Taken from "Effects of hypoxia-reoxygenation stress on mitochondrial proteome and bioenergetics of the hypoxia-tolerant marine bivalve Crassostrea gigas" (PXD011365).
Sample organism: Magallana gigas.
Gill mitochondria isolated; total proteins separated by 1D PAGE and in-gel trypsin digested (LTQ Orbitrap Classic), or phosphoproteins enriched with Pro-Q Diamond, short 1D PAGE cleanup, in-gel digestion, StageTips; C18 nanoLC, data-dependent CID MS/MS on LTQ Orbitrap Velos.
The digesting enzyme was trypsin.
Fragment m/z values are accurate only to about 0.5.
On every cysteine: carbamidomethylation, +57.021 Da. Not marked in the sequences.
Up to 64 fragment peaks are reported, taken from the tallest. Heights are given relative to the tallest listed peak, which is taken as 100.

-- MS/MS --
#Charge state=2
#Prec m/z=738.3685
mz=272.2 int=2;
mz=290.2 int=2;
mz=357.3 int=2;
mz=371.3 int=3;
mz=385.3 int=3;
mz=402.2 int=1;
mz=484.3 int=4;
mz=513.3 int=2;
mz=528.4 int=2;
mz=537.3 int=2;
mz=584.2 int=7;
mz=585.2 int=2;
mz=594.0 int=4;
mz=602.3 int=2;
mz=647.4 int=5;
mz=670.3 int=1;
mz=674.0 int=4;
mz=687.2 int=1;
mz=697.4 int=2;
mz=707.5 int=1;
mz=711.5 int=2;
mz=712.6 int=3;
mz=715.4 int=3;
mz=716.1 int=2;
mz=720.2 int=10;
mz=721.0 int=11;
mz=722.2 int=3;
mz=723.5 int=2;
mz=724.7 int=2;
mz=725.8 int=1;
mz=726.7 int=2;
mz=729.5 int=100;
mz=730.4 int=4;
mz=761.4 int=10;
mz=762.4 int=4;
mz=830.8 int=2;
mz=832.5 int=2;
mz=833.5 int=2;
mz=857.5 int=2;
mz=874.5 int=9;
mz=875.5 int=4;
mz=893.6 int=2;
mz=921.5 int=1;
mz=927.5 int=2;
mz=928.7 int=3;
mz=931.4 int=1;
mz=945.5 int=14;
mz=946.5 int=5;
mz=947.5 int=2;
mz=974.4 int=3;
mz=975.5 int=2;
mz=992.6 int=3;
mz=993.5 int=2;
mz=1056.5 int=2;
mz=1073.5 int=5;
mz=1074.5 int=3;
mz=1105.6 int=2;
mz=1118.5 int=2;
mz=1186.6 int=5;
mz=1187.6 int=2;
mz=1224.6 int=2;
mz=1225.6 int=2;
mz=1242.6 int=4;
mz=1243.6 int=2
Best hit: ECLQALNYLHSK
How sure: confident
Calculated monoisotopic mass: 1474.7238 Da
Error: -0.9 ppm
Bond coverage: 10 of 11
Measured neutral mass: 1474.722 Da
Residues whose order the peaks leave open: S11-K12
Explained peaks:
mz,ion
729.5,parent-H2O++
945.5,y8
761.4,y6
874.5,y7
584.2,b5-H2O
647.4,y5
1073.5,y9
946.5,y8 M+1
1186.6,y10
875.5,y7 M+1
1242.6,b10
762.4,y6 M+1
484.3,y4
594.0,y10++
674.0,y11++
371.3,y3
385.3,b3-H2O
974.4,b8-H2O
1074.5,y9 M+1
715.4,b6
513.3,b4-H2O
602.3,b5
697.4,b6-H2O
1187.6,y10 M+1
1243.6,b10 M+1